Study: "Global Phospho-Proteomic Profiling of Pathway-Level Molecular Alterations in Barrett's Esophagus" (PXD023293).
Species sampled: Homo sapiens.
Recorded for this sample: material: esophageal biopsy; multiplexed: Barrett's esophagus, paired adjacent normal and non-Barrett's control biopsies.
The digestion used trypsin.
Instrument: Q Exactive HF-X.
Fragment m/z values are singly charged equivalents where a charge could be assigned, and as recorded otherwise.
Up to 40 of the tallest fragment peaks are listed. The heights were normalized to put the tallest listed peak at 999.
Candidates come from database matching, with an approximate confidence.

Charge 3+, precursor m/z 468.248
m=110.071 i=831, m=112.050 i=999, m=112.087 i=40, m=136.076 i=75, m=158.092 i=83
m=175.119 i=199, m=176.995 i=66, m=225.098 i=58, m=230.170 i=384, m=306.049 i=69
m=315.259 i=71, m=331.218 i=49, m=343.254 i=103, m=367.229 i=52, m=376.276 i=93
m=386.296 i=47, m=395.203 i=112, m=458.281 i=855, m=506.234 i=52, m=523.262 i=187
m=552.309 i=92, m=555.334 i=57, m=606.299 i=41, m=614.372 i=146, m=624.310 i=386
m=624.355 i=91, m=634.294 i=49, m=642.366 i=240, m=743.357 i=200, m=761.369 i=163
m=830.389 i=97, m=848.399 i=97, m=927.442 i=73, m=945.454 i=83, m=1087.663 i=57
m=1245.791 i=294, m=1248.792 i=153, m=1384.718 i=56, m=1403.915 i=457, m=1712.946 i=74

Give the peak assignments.
y1 +R = 175.12, y3 +GY = 395.20, y4 +Q = 523.26, y5 +T = 624.31, y6 +H = 761.37, y7 +S = 848.40, y8 +P = 945.45, b1 +(tmt)-I = 343.25, b2 +D = 458.28, b3 +P = 555.33, b4 +S = 642.37, y1-NH3 = 158.09, y4-NH3 = 506.23, y5-H2O = 606.30, y6-H2O = 743.36, y7-H2O = 830.39, y8-H2O = 927.44, b4-H2O = 624.36, a1 = 315.26, a4 = 614.37, internal SH = 225.10, imm H = 110.07, imm R-NH3 = 112.09, imm Y = 136.08, cleaved tag = 230.17

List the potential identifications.
1. (tmt)-IDPSHTQGYR (confidence 99%)